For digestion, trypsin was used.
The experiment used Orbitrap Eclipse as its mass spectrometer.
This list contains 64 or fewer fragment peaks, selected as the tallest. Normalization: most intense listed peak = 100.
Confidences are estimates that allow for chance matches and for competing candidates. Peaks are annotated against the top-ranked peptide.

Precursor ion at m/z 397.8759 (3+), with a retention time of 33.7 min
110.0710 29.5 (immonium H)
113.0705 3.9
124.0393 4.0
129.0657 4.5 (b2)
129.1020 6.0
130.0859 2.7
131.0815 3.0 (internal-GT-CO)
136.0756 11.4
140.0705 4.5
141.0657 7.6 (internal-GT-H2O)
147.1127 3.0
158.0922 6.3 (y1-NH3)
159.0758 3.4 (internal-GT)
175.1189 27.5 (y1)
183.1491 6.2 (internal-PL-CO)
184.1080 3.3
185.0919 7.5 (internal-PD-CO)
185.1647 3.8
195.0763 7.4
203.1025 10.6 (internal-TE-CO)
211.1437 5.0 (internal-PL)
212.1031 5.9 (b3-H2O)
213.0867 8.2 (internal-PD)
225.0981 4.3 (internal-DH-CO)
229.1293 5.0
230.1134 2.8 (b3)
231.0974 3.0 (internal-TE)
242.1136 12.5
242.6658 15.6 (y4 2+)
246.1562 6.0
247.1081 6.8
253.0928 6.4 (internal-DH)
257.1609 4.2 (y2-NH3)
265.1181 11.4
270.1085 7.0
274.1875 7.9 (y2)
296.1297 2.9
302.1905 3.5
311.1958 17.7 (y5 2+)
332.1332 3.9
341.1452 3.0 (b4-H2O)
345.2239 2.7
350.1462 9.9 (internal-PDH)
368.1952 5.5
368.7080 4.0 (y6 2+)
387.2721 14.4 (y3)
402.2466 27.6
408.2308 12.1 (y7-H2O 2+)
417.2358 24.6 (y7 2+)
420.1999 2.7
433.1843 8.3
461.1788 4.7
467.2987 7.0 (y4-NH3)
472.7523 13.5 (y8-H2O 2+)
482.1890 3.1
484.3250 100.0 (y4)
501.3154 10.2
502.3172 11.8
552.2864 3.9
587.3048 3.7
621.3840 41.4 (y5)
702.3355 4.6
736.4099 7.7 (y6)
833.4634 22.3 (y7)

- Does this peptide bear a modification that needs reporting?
  No modification to report.

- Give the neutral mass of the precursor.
  1190.606 Da. Working: subtract the proton mass 1.00728 from the m/z, then multiply by 3.

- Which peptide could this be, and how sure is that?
  AGTEPDHPLVR
Confidence: 99%

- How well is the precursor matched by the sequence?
  The computed m/z is 397.8754; the error is therefore +1.2 ppm.

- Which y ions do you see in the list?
  y1, y2, y3, y4, y5, y6 and y7.

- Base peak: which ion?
  The peak at m/z 484.3250 is the ion y4, which here means the last 4 residues (PLVR), charge 1+.